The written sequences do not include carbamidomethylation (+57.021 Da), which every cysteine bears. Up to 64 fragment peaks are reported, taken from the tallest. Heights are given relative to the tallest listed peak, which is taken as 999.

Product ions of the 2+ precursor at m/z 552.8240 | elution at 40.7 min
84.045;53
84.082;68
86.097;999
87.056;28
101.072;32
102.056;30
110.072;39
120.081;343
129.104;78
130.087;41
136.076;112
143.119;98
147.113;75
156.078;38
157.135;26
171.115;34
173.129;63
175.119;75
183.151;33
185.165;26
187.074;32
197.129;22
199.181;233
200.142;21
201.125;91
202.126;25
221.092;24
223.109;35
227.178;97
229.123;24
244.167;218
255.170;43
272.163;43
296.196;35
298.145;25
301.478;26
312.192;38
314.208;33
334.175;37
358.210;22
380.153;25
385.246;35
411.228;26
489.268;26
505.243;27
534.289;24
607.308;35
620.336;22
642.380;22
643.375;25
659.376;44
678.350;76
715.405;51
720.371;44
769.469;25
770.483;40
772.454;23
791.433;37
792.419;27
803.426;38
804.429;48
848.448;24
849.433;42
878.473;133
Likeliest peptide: LLSLAFTDPK, probability 0.99
Modified residues: none | Elemental formula: C52H85N11O15 | Calculated mass: 1103.6227 Da | Precursor error: +9.8 ppm | Intensity explained: 64% | Cleavages seen: 6 of 9 | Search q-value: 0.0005 | From protein: Flavin-containing monooxygenase 5 (FMO5, P49326) | Taxon: Homo sapiens | Measured neutral mass: 1103.633 Da | Cleavage: one end was not made by the enzyme | Order taken from the database: F6-D8
Peak annotations:
* 84.08 = immonium K-NH3
* 86.10 = immonium L/I
* 120.08 = immonium F
* 129.10 = y1-H2O+
* 130.09 = y1-NH3+
* 147.11 = y1+
* 173.13 = int. LS-CO
* 199.18 = a2+
* 201.13 = int. LS
* 202.13 = int. LS M+1
* 227.18 = b2+
* 244.17 = y2+
* 272.16 = int. SLA
* 296.20 = b3-H2O+
* 314.21 = b3+
* 385.25 = int. LSLA
* 607.31 = y5+
* 678.35 = y6+
* 791.43 = y7+
* 878.47 = y8+

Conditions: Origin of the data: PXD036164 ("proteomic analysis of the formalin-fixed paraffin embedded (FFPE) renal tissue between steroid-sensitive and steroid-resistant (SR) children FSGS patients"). Origin (species): Homo sapiens. Digested with trypsin. MS instrument: Q Exactive HF | fragmentation: HCD.